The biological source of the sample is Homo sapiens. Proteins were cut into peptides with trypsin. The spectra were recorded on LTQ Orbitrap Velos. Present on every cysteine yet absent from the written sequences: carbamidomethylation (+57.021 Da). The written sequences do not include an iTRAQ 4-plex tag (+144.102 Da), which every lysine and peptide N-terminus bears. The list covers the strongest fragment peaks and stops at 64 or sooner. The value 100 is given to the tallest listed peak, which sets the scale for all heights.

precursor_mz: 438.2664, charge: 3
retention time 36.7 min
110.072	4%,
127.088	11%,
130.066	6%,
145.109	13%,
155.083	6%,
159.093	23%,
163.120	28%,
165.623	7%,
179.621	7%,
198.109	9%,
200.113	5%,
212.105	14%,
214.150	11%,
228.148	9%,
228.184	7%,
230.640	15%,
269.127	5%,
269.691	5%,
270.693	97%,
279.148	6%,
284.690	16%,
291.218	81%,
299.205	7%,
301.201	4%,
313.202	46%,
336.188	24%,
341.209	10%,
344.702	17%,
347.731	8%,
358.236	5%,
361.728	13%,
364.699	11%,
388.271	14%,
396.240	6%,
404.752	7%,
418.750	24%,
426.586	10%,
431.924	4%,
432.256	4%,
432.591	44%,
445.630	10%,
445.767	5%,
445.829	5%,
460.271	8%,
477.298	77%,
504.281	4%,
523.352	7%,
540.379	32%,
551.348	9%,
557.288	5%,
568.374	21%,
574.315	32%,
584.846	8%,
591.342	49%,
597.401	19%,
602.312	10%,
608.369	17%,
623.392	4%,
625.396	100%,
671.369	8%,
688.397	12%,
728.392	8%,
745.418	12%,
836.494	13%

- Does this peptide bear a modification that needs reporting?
  None to report.

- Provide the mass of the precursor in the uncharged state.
  1311.777 Da, where the mass equals 3 times (m/z − 1.00728).

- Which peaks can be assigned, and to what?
  291.218 y1 | 477.298 y2 | 591.342 y3 | 688.397 y4 | 344.702 y4++ | 745.418 y5 | 358.236 b2 | 179.621 b2++ | 228.148 b3++ | 568.374 b4 | 284.690 b4++ | 625.396 b5 | 313.202 b5++ | 361.728 b6++ | 836.494 b7 | 418.750 b7++ | 460.271 y2-NH3 | 230.640 y2-NH3++ | 574.315 y3-NH3 | 671.369 y4-NH3 | 336.188 y4-NH3++ | 728.392 y5-NH3 | 364.699 y5-NH3++ | 341.209 b2-NH3 | 551.348 b4-NH3 | 608.369 b5-NH3 | 540.379 a4 | 597.401 a5 | 432.591 p-NH3+++ | 127.088 internal GP-CO | 155.083 internal GP | 212.105 internal PN | 269.127 internal GPN | 159.093 imm. W | 145.109 intact tag

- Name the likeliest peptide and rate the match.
  RGPLGPNWK
Probability: 99%
Next best: none in contention

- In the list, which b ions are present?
  b2, b3, b4, b5, b6 and b7.

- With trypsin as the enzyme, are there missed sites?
  After R1; 1 in total.